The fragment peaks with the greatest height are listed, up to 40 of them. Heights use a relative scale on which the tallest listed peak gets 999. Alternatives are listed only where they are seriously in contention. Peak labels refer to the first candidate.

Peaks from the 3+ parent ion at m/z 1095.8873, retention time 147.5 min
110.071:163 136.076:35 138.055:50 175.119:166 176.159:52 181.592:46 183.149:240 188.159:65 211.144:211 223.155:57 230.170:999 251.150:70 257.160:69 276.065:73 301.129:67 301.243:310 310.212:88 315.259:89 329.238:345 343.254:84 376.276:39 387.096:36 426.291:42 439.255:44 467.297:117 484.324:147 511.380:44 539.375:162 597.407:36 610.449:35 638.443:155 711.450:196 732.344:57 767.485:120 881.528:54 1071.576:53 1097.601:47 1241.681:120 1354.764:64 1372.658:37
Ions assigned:
175.119  y1
484.324  y4
597.407  y5
711.450  y6
1071.576  y10
1241.681  y12
1354.764  y13
329.238  b1
426.291  b2
539.375  b3
638.443  b4
767.485  b5
881.528  b6
1097.601  b8
1372.658  b10
257.160  y2-NH3
467.297  y4-NH3
301.243  a1
511.380  a3
610.449  a4
183.149  int. PI-CO
211.144  int. PI
223.155  int. HL-CO
251.150  int. HL
276.065  int. C(cam)D
301.129  int. YH
310.212  int. PIV
439.255  int. PIVE
110.071  Imm-H
136.076  Imm-Y
230.170  whole tag
Peptide matches:
1. (tmt)-VPIVENSEC(cam)DMQYHLGLSTGDNIPIVR (prob. 0.99)
PTMs: a TMT 6/10/11-plex tag on the N-terminus and carbamidomethylation on C9; Intensity explained: 89%; Cleavages seen: 15 of 26; Measured neutral mass: 3284.640 Da

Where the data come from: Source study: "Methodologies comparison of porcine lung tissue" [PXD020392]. Sample species: Sus scrofa domesticus. The sample: material: lung tissue; tmt mix: control and hydrogen sulfide inhalation lung samples; fraction: fraction 4. Protease: trypsin. Instrument = Orbitrap Fusion Lumos; fragmentation = HCD.